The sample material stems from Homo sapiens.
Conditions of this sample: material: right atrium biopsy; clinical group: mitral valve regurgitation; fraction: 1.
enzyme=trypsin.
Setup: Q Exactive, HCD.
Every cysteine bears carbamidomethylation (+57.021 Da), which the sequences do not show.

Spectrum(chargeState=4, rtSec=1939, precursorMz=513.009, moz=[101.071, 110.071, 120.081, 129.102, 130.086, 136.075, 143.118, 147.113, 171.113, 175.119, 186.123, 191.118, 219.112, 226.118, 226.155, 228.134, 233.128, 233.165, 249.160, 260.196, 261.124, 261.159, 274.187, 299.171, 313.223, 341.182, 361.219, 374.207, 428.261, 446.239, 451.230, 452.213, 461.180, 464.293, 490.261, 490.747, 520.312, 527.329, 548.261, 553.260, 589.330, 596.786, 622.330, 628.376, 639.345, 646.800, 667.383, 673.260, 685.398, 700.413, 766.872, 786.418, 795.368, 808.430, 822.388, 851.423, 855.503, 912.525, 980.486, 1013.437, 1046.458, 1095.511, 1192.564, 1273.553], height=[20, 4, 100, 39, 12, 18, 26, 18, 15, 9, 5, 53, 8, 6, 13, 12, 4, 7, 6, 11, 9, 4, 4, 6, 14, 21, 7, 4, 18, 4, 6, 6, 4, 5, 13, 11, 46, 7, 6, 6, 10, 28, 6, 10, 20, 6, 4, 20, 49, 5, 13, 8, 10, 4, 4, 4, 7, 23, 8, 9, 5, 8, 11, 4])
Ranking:
1. AFGLQPKDPN(deam)GKCDPYIK - secure, 99%
Elemental formula: C92H141N23O28S
Calculated mass: 2048.0037 Da
Explained intensity: 66%
Bonds covered: 9 of 17
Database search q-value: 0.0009
Neutral mass: 2048.007 Da
Residues whose order the peaks leave open: A1-F2, G3-Q5, P6-D8, G11-K12, C13-D14, P15-Y16
Annotated peaks:
Imm-Q	101.071
Imm-F	120.081
y1-18	129.102
y1-17	130.086
Imm-Y	136.075
GL-28 internal	143.118
y1	147.113
GL internal	171.113
GK internal	186.123
a2	191.118
b2	219.112
QP internal	226.118
PK internal	226.155
PY-28 internal	233.128
y2	260.196
PY internal	261.124
GLQ internal	299.171
PKD internal	341.182
PYI internal	374.207
FGLQ internal	446.239
N(deam)GKC internal	461.180
y8^2	490.747
y4	520.312
y9^2	548.261
PKDPN(deam) internal	553.260
y10^2	596.786
PN(deam)GKCD internal	673.260
y13^2	766.872
y6	795.368
y14-17^2	822.388
y8	980.486
y9	1095.511
y10	1192.564